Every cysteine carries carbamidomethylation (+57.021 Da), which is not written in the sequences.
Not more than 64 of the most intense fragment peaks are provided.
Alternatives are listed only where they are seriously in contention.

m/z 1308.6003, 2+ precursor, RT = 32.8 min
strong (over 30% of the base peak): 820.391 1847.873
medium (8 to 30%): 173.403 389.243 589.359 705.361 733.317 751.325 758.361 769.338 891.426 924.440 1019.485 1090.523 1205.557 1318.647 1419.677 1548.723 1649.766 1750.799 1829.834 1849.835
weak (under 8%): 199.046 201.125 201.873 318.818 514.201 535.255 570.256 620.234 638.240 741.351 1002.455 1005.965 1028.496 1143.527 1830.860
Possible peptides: {"LSGSSSSYPTTQ[Deamidated]TLDAQAN[Deamidated]GLCLDK": "99%"}
Elemental formula: C108H174N28O45S | Cleavages seen: 13 of 24 | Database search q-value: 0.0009 | Protein: Septum formation-related domain-containing protein (FEAC_27440, A0A0D8FRB0) | Protein's organism: Ferrimicrobium acidiphilum | Precursor neutral mass: 2615.186 Da
Annotation:
201.13  b2
535.26  y4
705.36  y6
751.33  b8-H2O
769.34  b8
820.39  y7
891.43  y8
924.44  y17²⁺
1002.46  y9-NH3
1005.97  y18²⁺
1019.49  y9
1090.52  y10
1205.56  y11
1419.68  y13
1548.72  y14
1649.77  y15
1830.86  y17-NH3
1847.87  y17

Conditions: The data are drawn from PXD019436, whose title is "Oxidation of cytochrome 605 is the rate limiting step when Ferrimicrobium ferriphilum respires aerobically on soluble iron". The sample comes from Ferrimicrobium acidiphilum DSM 19497. Sample details: strain: DSM 19497; material: cells. Digested with trypsin. Peptides were fragmented with HCD and the spectra were recorded on Orbitrap Fusion.